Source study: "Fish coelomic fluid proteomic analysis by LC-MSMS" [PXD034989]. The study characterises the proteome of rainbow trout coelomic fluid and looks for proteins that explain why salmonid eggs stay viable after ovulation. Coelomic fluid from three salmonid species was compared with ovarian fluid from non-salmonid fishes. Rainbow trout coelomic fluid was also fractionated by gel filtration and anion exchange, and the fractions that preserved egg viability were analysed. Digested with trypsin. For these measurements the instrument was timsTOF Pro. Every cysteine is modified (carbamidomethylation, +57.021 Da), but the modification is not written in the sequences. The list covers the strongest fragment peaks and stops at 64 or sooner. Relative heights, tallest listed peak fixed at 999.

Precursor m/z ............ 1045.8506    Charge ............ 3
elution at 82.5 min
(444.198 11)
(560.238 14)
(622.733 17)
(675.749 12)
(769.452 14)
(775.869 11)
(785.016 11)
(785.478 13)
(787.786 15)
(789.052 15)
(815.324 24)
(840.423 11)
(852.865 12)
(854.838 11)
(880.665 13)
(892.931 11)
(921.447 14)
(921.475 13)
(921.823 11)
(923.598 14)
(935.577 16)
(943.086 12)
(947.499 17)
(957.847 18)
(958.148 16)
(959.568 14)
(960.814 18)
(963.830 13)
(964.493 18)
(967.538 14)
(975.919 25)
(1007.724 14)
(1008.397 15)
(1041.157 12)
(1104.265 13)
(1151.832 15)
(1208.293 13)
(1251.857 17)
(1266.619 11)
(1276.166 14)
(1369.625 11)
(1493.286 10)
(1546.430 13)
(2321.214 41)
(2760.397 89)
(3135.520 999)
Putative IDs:
1. SCQPNDIGCVLDPVHSVSHTVISLPTFR - 0.60
Matched peaks:
815.324  b7
2321.214  y21
2760.397  y25
3135.520  precursor